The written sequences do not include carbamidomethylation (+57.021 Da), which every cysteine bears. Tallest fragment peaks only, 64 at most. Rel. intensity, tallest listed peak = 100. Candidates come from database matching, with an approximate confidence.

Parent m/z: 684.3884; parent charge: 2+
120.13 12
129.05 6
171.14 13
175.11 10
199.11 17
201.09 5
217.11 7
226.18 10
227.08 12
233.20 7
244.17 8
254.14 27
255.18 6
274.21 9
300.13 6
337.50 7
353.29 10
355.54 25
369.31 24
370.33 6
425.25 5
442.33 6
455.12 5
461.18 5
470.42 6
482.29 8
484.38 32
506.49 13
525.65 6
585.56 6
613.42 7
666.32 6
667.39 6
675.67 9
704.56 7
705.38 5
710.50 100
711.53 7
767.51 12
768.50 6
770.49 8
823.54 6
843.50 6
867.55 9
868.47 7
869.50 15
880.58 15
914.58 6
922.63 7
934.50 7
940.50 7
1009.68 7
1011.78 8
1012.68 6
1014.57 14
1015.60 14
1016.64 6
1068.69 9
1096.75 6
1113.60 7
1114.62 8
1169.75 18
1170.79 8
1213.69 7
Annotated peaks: y6 710.50 | y2-H2O 254.14 | y3 369.31 | y11 1169.75 | b2 199.11 | a2 171.14 | y9^2+ 506.49 | imm(F) 120.13 | y7 767.51 | y1 175.11 | y10 1068.69 | prec-H2O^2+ 675.67 | y4 482.29 | y9 1011.78 | b8-NH3 770.49 | y11 M+1 1170.79 | y6 M+1 711.53 | b11 1096.75 | y11^2+ 585.56 | y3 M+1 370.33 | y9 M+1 1012.68 | y8 914.58 | b3 300.13 | y7 M+1 768.50
Peptide call: VVTGPFGEVLPPR
Est. probability: 99%
Modifications: none
Elemental formula: C64H102N16O17
Matched intensity: 49%
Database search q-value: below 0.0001
Species: Toxoplasma gondii
Measured neutral mass: 1366.762 Da

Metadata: Species: Toxoplasma gondii. The digesting enzyme was trypsin. Run on Orbitrap Eclipse. Expect fragment mass errors of up to 0.5 m/z.